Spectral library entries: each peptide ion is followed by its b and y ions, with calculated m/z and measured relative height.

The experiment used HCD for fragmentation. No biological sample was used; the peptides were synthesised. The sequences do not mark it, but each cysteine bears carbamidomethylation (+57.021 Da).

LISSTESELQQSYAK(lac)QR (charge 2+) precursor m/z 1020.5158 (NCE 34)
175.119 (998)[y1] 227.175 (543)[b2] 303.178 (279)[y2] 503.294 (378)[y3] 574.331 (280)[y4] 737.394 (307)[y5]
824.426 (813)[y6] 952.485 (958)[y7] 1080.543 (999)[y8] 1193.627 (538)[y9] 1322.670 (247)[y10] 1409.702 (671)[y11]
1538.745 (384)[y12]

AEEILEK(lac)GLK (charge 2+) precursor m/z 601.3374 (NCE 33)
147.113 (125)[y1] 201.087 (860)[b2] 260.197 (45)[y2] 317.218 (226)[y3] 330.130 (492)[b3] 380.234 (62)[y6++]
436.776 (10)[y7++] 443.214 (96)[b4] 517.334 (401)[y4] 556.298 (7)[b5] 646.377 (487)[y5] 759.461 (999)[y6]
872.545 (490)[y7] 942.478 (6)[b8] 1001.588 (647)[y8] 1130.630 (20)[y9]

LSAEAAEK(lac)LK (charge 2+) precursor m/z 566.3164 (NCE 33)
147.113 (161)[y1] 201.123 (352)[b2] 260.197 (126)[y2] 272.160 (77)[b3] 330.700 (24)[y5++] 366.219 (13)[y6++]
401.203 (211)[b4] 430.740 (7)[y7++] 460.313 (316)[y3] 472.240 (131)[b5] 543.277 (13)[b6] 589.356 (267)[y4]
660.393 (601)[y5] 672.320 (60)[b7] 731.430 (999)[y6] 860.472 (557)[y7] 872.436 (21)[b8] 931.509 (946)[y8]
1018.542 (795)[y9]

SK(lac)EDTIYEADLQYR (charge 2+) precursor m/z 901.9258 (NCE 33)
175.119 (256)[y1] 288.155 (644)[b2] 338.182 (111)[y2] 417.198 (338)[b3] 466.241 (155)[y3] 532.225 (113)[b4]
579.325 (462)[y4] 633.273 (80)[b5] 694.352 (151)[y5] 765.389 (349)[y6] 894.432 (404)[y7] 1057.495 (999)[y8]
1170.579 (295)[y9] 1271.627 (301)[y10] 1386.654 (235)[y11] 1515.696 (398)[y12]

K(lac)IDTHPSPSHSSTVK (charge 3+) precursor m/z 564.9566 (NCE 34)
147.113 (402)[y1] 314.207 (312)[b2] 421.722 (365)[y8++] 842.437 (532)[y8] 1026.521 (999)[y10]